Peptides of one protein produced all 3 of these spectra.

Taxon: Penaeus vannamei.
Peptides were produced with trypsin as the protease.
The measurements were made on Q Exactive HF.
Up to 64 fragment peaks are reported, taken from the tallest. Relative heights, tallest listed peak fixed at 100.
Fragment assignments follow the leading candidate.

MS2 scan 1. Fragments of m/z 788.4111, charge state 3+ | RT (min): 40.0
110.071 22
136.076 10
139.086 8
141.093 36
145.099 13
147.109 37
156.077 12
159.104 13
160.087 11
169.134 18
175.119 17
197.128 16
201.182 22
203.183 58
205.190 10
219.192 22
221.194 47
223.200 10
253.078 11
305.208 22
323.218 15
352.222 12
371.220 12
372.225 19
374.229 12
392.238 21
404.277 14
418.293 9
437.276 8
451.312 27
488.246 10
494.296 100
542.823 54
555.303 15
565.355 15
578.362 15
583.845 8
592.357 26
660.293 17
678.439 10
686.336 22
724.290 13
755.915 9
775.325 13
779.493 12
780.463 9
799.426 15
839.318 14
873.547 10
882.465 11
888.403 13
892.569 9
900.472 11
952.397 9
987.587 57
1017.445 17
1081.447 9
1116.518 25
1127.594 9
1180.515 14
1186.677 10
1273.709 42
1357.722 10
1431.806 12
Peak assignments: 175.119: y1; 724.290: y6; 839.318: y7; 952.397: y8; 1081.447: y9; 1180.515: y10; 352.222: b3(2+); 873.547: b5; 437.276: b5(2+); 987.587: b6; 494.296: b6(2+); 542.823: b7(2+); 592.357: b8(2+); 488.246: y4-64; 660.293: y6-64; 775.325: y7-64; 888.403: y8-64; 1017.445: y9-64; 1116.518: y10-64; 583.845: b8-17(2+)
Suggested sequence: (+304.21)-RIEVANPVVELDGDEM(+15.99)TR
Estimated confidence: 99%

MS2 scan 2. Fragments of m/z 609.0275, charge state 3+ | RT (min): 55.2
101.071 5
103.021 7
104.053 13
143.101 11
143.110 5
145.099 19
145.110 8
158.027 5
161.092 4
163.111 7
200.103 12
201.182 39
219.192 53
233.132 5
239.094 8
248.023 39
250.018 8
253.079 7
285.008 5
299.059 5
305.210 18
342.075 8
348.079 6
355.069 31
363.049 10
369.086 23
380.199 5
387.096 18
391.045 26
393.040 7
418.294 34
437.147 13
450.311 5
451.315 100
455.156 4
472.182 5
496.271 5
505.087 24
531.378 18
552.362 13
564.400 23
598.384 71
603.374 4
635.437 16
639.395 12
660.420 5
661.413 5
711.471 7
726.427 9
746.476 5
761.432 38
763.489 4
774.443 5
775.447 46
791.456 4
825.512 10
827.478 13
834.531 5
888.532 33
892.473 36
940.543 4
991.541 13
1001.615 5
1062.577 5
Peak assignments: 451.315: y1; 564.400: y2; 635.437: y3; 763.489: y4; 834.531: y5; 418.294: b1; 531.378: b2; 761.432: b4; 892.473: b5; 991.541: b6; 1062.577: b7; 101.071: imm Q; 104.053: imm M; 305.210: cleaved tag
Suggested sequence: (+304.21)-LIDDMVAQALK(+304.21)
Estimated confidence: 99%

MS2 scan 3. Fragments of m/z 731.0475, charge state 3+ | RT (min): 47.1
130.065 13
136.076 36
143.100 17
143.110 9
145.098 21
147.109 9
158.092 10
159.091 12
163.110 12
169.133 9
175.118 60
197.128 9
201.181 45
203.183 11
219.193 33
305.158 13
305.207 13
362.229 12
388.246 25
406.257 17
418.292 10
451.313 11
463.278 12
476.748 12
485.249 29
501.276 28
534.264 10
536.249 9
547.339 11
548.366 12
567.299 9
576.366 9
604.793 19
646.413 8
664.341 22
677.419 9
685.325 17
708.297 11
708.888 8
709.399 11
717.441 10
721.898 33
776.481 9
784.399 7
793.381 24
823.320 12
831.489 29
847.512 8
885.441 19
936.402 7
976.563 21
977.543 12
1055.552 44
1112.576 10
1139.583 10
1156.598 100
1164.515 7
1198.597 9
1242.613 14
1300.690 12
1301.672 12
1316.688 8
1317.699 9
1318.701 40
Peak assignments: 175.118: y1; 536.249: y4; 708.297: y6; 823.320: y7; 936.402: y8; 1164.515: y10; 418.292: b1; 547.339: b2; 646.413: b3; 717.441: b4; 831.489: b5; 158.092: y1-17
Suggested sequence: (+304.21)-IEVANPVVELDGDEMTR
Estimated confidence: 99%

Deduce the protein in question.
Isocitrate dehydrogenase [NADP] (C7M84_023456, A0A3R7SZS6).

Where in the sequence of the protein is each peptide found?
RIEVANPVVELDGDEMTR (38-55), IEVANPVVELDGDEMTR (39-55), LIDDMVAQALK (284-294).

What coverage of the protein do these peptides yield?
Residue count: 29 covered of 445 total (7%).